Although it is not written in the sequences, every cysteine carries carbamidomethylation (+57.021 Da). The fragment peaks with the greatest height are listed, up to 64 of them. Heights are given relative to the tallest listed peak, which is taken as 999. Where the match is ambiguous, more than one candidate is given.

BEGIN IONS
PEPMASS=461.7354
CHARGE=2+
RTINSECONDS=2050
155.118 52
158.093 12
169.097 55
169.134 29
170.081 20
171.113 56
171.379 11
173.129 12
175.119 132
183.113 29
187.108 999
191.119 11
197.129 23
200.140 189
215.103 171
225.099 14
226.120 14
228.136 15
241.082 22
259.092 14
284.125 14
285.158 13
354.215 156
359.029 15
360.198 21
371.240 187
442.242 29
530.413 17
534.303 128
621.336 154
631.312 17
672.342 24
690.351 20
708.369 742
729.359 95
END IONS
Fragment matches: 175.12 y1 +R; 371.24 y3 +PV; 534.30 y4 +Y; 621.34 y5 +S; 708.37 y6 +S; 215.10 b2 +DV; 158.09 y1-NH3; 354.22 y3-NH3; 690.35 y6-H2O; 284.13 b3-H2O; 187.11 a2; 169.13 PV-CO internal; 197.13 PV internal
Sequence: DVSSYPVR
Estimated probability: 0.99
Next best: -
Mods: none
Precursor mass error: +0.7 ppm
Explained intensity: 79%
Bond coverage: 5 of 7
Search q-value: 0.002
Stretches of unproven order: D1-V2, P6-V7

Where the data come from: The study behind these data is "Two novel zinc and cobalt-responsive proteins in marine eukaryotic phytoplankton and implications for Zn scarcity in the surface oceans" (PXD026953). Conditions of this sample: organism: Thalassiosira pseudonana; strain: CCMP1335; material: whole cells; treatment: cobalt added (no zinc); time: log phase; medium: EDTA-buffered trace metal seawater medium. Protease: trypsin. Measurements were performed with Q Exactive as the instrument.